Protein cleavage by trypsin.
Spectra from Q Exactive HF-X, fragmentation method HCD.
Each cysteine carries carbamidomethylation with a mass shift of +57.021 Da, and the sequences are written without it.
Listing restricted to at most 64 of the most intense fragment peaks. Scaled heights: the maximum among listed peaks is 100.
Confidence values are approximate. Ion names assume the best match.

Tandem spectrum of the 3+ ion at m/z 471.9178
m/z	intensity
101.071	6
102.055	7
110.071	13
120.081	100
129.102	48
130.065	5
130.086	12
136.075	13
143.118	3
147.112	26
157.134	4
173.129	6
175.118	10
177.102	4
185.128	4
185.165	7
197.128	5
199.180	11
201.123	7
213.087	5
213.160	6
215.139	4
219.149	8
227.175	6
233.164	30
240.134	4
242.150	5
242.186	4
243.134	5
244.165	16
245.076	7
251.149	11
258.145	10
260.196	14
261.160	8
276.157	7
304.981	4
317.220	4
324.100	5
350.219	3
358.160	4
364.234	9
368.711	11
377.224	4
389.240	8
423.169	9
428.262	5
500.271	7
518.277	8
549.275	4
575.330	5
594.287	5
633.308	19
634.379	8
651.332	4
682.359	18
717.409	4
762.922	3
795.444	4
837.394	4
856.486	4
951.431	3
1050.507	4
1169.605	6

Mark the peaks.
147.112 y1
276.157 y2
389.240 y3
518.277 y4
633.308 y5
837.394 y7
951.431 y8
1050.507 y9
594.287 y10^2
227.175 b2
364.234 b3
129.102 y1-H2O
130.086 y1-NH3
258.145 y2-H2O
500.271 y4-H2O
199.180 a2
215.139 internal-EL-CO
243.134 internal-EL
245.076 internal-DE
251.149 internal-LH
350.219 internal-LHV
358.160 internal-DEL
102.055 Imm-E
110.071 Imm-H
120.081 Imm-F

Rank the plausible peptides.
ILHVNGFDELEK
Est. probability: 99%

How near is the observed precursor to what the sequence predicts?
m/z calculated: 471.9173. Resulting error: +1.1 ppm.

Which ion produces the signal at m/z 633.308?
The peak at m/z 633.308 is the ion y5, which here means the last 5 residues (DELEK), charge 1+.